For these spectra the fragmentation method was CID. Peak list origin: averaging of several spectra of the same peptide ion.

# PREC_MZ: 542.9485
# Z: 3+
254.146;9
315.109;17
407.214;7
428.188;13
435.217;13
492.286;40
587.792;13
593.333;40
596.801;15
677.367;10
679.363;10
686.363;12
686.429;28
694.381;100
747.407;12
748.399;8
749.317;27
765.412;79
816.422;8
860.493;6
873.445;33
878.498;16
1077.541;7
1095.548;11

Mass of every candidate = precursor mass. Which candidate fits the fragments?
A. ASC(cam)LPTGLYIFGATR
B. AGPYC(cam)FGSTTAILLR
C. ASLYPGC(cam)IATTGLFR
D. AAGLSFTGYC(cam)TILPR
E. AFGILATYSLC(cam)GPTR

Selected: C, ASLYPGC(cam)IATTGLFR. Count the b and y ions that match: 0 for A, 1 for B, 9 for C, 0 for D and 0 for E.

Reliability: confident
Peak identities: 254.146 b3-H2O | 315.109 int(PGC(cam)) | 428.188 int(PGC(cam)I) | 435.217 b4 | 492.286 y4 | 587.792 y11-H2O++ | 593.333 y5 | 596.801 y11++ | 694.381 y6 | 747.407 y7-H2O | 748.399 y7-H2O iso1 | 749.317 b7 | 765.412 y7 | 860.493 y8-H2O | 878.498 y8 | 1077.541 y10-H2O | 1095.548 y10